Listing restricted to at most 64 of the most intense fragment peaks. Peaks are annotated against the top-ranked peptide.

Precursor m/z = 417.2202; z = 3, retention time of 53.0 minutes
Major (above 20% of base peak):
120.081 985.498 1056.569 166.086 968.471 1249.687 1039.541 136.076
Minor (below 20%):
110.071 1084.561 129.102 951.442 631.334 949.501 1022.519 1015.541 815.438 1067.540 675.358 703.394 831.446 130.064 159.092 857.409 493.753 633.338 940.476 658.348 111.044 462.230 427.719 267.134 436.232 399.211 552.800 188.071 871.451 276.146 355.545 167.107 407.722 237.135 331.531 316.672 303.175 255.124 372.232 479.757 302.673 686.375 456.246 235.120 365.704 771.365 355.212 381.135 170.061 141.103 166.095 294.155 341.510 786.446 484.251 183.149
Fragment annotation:
ion	m/z
Imm-F	120.081
Imm-W	159.092
y1	166.086
b3-NH3	355.212
b3	372.232
b6-NH3^2	399.211
b6^2	407.722
b7-NH3^2	427.719
b7^2	436.232
b8-H2O^2	484.251
b5	686.375
b7	871.451
b8-NH3	968.471
b8	985.498
a9	1056.569
b9-NH3	1067.540
b9	1084.561
Proposed peptide: KSRWQQGNVF
Probability correct: 99%
Modified residues: none; Calculated mass: 1248.6364 Da; Explained intensity: 52%; Bonds covered: 6 of 9; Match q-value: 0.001; Measured neutral mass: 1248.639 Da; Order not fixed by the main ion series: K1-R3, W4-Q5

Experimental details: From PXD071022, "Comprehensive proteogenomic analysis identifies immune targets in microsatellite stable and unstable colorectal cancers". Sample species: Homo sapiens. No protease was added before measurement. MS used: Orbitrap Ascend.